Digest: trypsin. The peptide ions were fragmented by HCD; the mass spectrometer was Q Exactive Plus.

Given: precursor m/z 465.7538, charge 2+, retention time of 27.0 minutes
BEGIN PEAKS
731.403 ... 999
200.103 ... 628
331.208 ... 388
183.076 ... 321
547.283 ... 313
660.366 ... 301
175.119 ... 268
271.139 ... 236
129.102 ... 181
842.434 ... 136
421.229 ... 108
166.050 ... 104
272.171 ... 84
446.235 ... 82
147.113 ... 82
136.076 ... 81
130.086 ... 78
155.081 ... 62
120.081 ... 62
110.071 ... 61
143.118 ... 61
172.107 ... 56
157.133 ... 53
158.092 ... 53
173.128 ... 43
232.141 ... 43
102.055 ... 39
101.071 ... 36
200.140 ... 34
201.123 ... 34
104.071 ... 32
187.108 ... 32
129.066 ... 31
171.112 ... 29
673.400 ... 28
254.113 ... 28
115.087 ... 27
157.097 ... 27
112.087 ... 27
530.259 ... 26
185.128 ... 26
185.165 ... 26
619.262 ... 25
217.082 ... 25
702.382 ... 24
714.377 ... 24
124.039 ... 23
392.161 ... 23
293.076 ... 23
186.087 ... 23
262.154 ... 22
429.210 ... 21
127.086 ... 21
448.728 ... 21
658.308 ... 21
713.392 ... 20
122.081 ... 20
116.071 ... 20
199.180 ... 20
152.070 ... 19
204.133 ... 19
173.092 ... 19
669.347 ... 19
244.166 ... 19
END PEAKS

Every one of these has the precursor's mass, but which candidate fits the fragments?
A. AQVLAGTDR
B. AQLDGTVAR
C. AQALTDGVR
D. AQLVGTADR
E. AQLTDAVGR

C = AQALTDGVR. Counting the matched b and y ions gives 3 for A, 3 for B, 8 for C, 3 for D and 5 for E.

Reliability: 99%
Assigned peaks: imm(Q) = 101.071, imm(R-NH3) = 112.087, internal-GV-CO = 129.102, internal-GV = 157.097, internal-AL-CO = 157.133, y1-NH3+ = 158.092, a2+ = 172.107, y1+ = 175.119, b2-NH3+ = 183.076, internal-AL = 185.128, b2+ = 200.103, internal-TD = 217.082, b3-NH3+ = 254.113, b3+ = 271.139, y3+ = 331.208, y8-H2O++ = 421.229, y4-NH3+ = 429.210, y4+ = 446.235, y5-NH3+ = 530.259, y5+ = 547.283, y6+ = 660.366, y7-H2O+ = 713.392, y7-NH3+ = 714.377, y7+ = 731.403, y8-NH3+ = 842.434